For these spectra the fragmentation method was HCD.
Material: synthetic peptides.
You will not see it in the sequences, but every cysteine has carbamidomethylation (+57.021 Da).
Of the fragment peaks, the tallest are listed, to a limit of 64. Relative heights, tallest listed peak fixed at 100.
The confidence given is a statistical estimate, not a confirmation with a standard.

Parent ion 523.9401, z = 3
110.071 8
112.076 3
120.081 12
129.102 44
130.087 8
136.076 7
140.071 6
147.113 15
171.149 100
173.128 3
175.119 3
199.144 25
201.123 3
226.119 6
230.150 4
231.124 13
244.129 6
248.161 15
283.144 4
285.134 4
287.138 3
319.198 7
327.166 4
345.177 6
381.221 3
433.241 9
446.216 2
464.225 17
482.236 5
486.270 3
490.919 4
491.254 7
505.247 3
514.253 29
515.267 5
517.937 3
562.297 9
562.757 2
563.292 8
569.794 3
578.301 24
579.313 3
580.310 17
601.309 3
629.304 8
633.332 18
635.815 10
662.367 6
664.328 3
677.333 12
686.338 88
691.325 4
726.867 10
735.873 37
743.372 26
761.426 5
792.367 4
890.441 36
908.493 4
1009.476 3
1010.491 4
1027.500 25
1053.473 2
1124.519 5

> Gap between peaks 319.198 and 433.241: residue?
Delta = 114.043; match: asparagine (N) (residue mass 114.043).

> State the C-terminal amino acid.
That is lysine (K).

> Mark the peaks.
147.113 y1
248.161 y2
319.198 y3
433.241 y4
580.310 y5
743.372 y6
890.441 y7
1027.500 y8
514.253 y8^2
578.301 y9^2
635.815 y10^2
686.338 y11^2
735.873 y12^2
490.919 y12^3
199.144 b2
129.102 y1-H2O
130.087 y1-NH3
230.150 y2-H2O
562.297 y5-H2O
505.247 y8-H2O^2
677.333 y11-H2O^2
726.867 y12-H2O^2
662.367 b6-H2O
171.149 a2
517.937 parent-H2O^3
173.128 internal VT-CO
201.123 internal VT
244.129 internal DK
285.134 internal HF
327.166 internal TDK-H2O
345.177 internal TDK
482.236 internal TDKH
110.071 Imm-H
120.081 Imm-F
136.076 Imm-Y
491.254 y12^3 iso1

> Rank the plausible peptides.
* VVTDKHFYFNATK (confidence 99%)